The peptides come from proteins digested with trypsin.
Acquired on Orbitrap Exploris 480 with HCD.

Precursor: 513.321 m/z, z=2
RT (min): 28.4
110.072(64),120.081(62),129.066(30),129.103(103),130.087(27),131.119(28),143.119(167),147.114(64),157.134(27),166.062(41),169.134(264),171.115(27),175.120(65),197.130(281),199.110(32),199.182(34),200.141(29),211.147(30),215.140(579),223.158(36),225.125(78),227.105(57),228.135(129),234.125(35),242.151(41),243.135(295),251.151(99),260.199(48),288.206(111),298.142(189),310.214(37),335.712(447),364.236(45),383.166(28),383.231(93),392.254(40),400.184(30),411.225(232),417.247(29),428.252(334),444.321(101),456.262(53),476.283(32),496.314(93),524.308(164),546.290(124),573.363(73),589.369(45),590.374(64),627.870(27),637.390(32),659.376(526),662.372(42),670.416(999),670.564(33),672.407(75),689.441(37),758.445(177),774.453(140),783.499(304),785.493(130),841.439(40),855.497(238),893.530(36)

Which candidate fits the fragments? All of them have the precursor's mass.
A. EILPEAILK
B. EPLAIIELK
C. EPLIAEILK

A, i.e. EILPEAILK.

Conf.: 99%
What each peak is:
ion	m/z
y1-H2O+	129.103
y1-NH3+	130.087
y1+	147.114
a2+	215.140
b2-H2O+	225.125
b2+	243.135
y2+	260.199
internal-PEA	298.142
y6++	335.712
y7++	392.254
internal-LPEA	411.225
y4+	444.321
internal-PEAIL	524.308
y5+	573.363
y6+	670.416
y7+	783.499
Probably co-isolated: GLPVIEELR [z=2] - b2+ 171.115, y1+ 175.120, y2+ 288.206, y3+ 417.247, y4+ 546.290, y5+ 659.376, y6+ 758.445, y7+ 855.497